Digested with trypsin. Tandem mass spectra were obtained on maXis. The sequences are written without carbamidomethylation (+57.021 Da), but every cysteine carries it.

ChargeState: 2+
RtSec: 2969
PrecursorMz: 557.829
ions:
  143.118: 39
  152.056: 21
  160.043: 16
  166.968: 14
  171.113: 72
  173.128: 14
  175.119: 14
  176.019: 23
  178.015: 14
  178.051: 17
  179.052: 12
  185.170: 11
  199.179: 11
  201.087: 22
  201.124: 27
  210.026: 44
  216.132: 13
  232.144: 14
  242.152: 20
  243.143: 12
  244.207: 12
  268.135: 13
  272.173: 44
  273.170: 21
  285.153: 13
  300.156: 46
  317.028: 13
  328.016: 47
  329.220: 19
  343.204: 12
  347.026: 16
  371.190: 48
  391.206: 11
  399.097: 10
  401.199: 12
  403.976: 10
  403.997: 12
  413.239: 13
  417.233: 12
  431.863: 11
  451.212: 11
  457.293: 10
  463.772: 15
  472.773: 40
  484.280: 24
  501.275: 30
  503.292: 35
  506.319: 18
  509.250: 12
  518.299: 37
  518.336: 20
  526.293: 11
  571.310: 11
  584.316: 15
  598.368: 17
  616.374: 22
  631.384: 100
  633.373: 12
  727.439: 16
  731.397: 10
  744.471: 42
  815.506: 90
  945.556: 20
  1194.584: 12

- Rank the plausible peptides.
  1. GLEAILSQRK 0.98

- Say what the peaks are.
  143.118: a2
171.113: b2
173.128: int LS-CO
201.087: int EA
201.124: int LS
300.156: b3
371.190: b4
463.772: y8-H2O++
472.773: y8++
484.280: b5
501.275: y4-NH3
518.299: y4
631.384: y5
727.439: y6-NH3
744.471: y6
815.506: y7

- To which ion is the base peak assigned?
  m/z 631.384 = y5; the last 5 residues (LSQRK), charge 1+.

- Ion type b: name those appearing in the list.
  b2, b3, b4 and b5.

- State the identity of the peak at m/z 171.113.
  Identity of m/z 171.113: b2 - the first 2 residues (GL), charge 1+.